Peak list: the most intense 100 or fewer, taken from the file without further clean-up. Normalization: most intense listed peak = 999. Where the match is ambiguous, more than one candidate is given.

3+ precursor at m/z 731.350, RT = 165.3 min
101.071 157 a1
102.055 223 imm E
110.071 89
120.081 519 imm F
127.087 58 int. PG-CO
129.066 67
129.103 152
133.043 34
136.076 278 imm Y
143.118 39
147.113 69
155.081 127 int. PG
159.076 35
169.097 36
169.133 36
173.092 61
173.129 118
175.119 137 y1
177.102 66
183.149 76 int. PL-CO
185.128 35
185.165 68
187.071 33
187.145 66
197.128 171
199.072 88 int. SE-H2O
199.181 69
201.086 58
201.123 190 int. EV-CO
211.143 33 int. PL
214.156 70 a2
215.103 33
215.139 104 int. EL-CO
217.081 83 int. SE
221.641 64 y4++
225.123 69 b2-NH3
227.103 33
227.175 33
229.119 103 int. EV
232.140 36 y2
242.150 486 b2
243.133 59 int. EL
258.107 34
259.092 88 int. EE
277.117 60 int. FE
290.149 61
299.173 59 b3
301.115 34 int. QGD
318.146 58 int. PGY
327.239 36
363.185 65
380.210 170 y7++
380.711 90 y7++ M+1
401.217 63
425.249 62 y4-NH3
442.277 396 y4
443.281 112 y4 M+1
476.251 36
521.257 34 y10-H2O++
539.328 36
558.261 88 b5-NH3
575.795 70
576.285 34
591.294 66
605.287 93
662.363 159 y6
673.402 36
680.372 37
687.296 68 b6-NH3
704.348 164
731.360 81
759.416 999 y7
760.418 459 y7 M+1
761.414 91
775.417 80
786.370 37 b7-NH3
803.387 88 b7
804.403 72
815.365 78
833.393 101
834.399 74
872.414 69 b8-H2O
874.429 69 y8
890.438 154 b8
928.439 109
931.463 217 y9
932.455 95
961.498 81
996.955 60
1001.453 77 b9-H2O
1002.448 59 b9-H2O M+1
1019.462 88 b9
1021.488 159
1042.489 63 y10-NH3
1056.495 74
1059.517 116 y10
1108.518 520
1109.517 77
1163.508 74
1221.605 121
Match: QLGFEEVSELQGDPGYPLGR at M+1, 0.85; or QLGFEEVSELQ(deam)GDPGYPLGR, 0.05
Theoretical neutral mass: 2190.0593 Da
Bond coverage: 13 of 19
Precursor neutral mass: 2191.028 Da (M+1 peak)
Order taken from the database: Q1-L2, F4-V7, G15-Y16, P17-L18

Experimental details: Sample species: Homo sapiens. Conditions of this sample: material: formalin-fixed paraffin-embedded tumor tissue; clinical group: diffuse large B-cell lymphoma; mixed: patient tumor and super-SILAC cell line standard; extract: tryptic peptides, strong anion exchange fractionation. Protease for the digest: trypsin. Dissociation method: HCD.